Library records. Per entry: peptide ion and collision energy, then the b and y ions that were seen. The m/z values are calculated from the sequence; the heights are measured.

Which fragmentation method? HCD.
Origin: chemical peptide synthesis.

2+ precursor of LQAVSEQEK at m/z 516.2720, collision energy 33
790.394 | 999 = y7 / 242.150 | 475 = b2 / 620.289 | 406 = y5 / 147.113 | 310 = y1 / 719.357 | 235 = y6 / 313.187 | 220 = b3 / 918.453 | 119 = y8 / 533.257 | 89 = y4 / 404.214 | 69 = y3

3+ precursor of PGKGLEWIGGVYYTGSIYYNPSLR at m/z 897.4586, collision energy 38
912.457 | 999 = y7 / 749.394 | 684 = y6 / 175.119 | 548 = y1 / 472.288 | 519 = y4 / 1169.595 | 456 = y10 / 1270.643 | 446 = y11 / 586.331 | 299 = y5 / 582.325 | 240 = b6 / 283.176 | 232 = b3 / 881.488 | 217 = b8
1025.542 | 211 = y8 / 1112.573 | 205 = y9 / 768.404 | 175 = b7 / 1433.706 | 175 = y12 / 155.081 | 165 = b2 / 995.531 | 157 = b10 / 1094.599 | 150 = b11 / 340.198 | 120 = b4 / 453.282 | 95 = b5 / 441.248 | 66 = b8++

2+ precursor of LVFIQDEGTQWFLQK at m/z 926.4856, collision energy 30
213.160 | 999 = b2 / 360.228 | 772 = b3 / 1251.600 | 532 = y10 / 1007.531 | 414 = y8 / 147.113 | 374 = y1 / 388.255 | 369 = y3 / 721.403 | 352 = y5 / 1379.659 | 297 = y11 / 535.324 | 288 = y4 / 1136.573 | 269 = y9
275.171 | 184 = y2 / 1003.509 | 167 = b9 / 849.462 | 133 = y6 / 473.312 | 130 = b4

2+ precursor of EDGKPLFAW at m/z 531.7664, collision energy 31
205.097 | 999 = y1 / 276.134 | 459 = y2 / 858.436 | 428 = b8 / 818.456 | 338 = y7 / 787.398 | 285 = b7 / 640.330 | 129 = b6 / 633.340 | 127 = y5 / 245.077 | 95 = b2 / 430.193 | 79 = b4 / 761.434 | 48 = y6
394.203 | 33 = b7++ / 429.721 | 24 = b8++ / 423.203 | 24 = y3 / 302.098 | 20 = b3 / 527.246 | 7 = b5 / 536.287 | 3 = y4 / 933.483 | 3 = y8 / 320.669 | 2 = b6++

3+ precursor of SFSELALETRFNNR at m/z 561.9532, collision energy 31
725.376 | 999 = y12++ / 617.339 | 225 = y10++ / 560.797 | 178 = y9++ / 681.860 | 140 = y11++ / 235.108 | 88 = b2 / 404.215 | 60 = y6++ / 525.278 | 59 = y8++ / 798.910 | 21 = y13++ / 468.736 | 20 = y7++ / 322.140 | 17 = b3
550.273 | 14 = y4 / 175.119 | 12 = y1 / 807.422 | 5 = y6 / 403.205 | 2 = y3 / 451.182 | 2 = b4

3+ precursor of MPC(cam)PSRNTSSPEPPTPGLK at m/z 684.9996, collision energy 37
709.424 | 999 = y7 / 414.271 | 914 = y4 / 147.113 | 270 = y1 / 355.216 | 268 = y7++ / 832.934 | 230 = y16++ / 612.372 | 177 = y6 / 389.131 | 146 = b3 / 260.197 | 113 = y2 / 912.949 | 91 = y17++ / 1118.472 | 90 = b10
1344.567 | 88 = b12 / 935.520 | 88 = y9 / 317.218 | 83 = y3 / 515.319 | 77 = y5 / 961.475 | 65 = y18++

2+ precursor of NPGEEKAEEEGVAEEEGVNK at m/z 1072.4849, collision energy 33
1015.463 | 999 = y19++ / 261.156 | 599 = y2 / 875.411 | 550 = y8 / 417.246 | 503 = y4 / 1031.500 | 379 = y10 / 966.937 | 344 = y18++ / 1489.665 | 338 = y14 / 546.288 | 318 = y5 / 675.331 | 308 = y6 / 1289.586 | 246 = y12
1418.628 | 245 = y13 / 726.342 | 244 = b7 / 398.167 | 243 = b4 / 527.210 | 240 = b5 / 1160.543 | 231 = y11 / 855.384 | 212 = b8 / 804.373 | 211 = y7 / 655.305 | 188 = b6 / 1269.559 | 179 = b12 / 212.103 | 171 = b2
984.427 | 147 = b9 / 1113.469 | 138 = b10 / 809.384 | 136 = y15++ / 873.905 | 121 = y16++ / 360.224 | 109 = y3 / 999.432 | 109 = b19++ / 1617.760 | 90 = y15 / 938.426 | 89 = y17++ / 974.479 | 76 = y9 / 1340.596 | 65 = b13
735.323 | 63 = b14++ / 269.124 | 61 = b3 / 1469.639 | 55 = b14 / 942.411 | 54 = b18++ / 147.113 | 51 = y1 / 892.876 | 50 = b17++ / 799.844 | 46 = b15++ / 635.283 | 45 = b12++ / 1746.803 | 29 = y16 / 1598.682 | 27 = b15
585.749 | 24 = b11++ / 1727.724 | 22 = b16 / 1170.491 | 21 = b11 / 670.802 | 18 = b13++

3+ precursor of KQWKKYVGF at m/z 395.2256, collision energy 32
166.086 | 999 = y1 / 223.108 | 295 = y2 / 443.240 | 79 = b3 / 613.334 | 48 = y5 / 431.750 | 41 = b6++ / 571.335 | 41 = b4 / 222.124 | 32 = b3++ / 257.161 | 30 = b2 / 509.795 | 22 = b8++ / 862.493 | 21 = b6
741.429 | 20 = y6

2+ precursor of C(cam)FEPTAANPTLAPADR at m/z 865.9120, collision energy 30
1294.675 | 999 = y13 / 840.457 | 946 = y8 / 437.149 | 593 = b3 / 458.236 | 579 = y4 / 308.106 | 467 = b2 / 954.500 | 450 = y9 / 647.841 | 419 = y13++ / 1025.537 | 391 = y10 / 529.273 | 387 = y5 / 1096.575 | 183 = y11
1423.718 | 140 = y14 / 1197.622 | 106 = y12 / 175.119 | 100 = y1 / 777.324 | 97 = b7 / 642.357 | 82 = y6 / 706.286 | 69 = b6 / 743.405 | 57 = y7 / 891.367 | 57 = b8 / 712.362 | 41 = y14++ / 1202.551 | 31 = b11
420.732 | 26 = y8++ / 1273.588 | 25 = b12 / 635.249 | 23 = b5 / 534.202 | 20 = b4 / 290.146 | 16 = y2 / 477.754 | 8 = y9++ / 361.183 | 7 = y3 / 1570.786 | 7 = y15

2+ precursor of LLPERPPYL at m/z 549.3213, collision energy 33
871.467 | 999 = y7 / 436.237 | 679 = y7++ / 774.414 | 207 = y6 / 645.372 | 122 = y5 / 132.102 | 120 = y1 / 489.271 | 113 = y4 / 227.175 | 87 = b2 / 492.779 | 11 = y8++ / 392.218 | 11 = y3

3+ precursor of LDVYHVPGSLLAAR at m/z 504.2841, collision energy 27
699.380 | 999 = y13++ / 784.468 | 999 = y8 / 430.277 | 966 = y4 / 317.193 | 818 = y3 / 392.737 | 675 = y8++ / 641.867 | 627 = y12++ / 727.377 | 507 = b6 / 229.118 | 485 = b2 / 628.309 | 305 = b5 / 175.119 | 290 = y1
592.333 | 244 = y11++ / 968.484 | 199 = b9 / 687.415 | 186 = y7 / 246.156 | 172 = y2 / 541.287 | 151 = b10++ / 883.536 | 139 = y9 / 215.642 | 134 = y4++ / 633.348 | 133 = b12++ / 543.361 | 114 = y5 / 314.658 | 108 = b5++
510.801 | 99 = y10++ / 484.745 | 92 = b9++ / 364.192 | 87 = b6++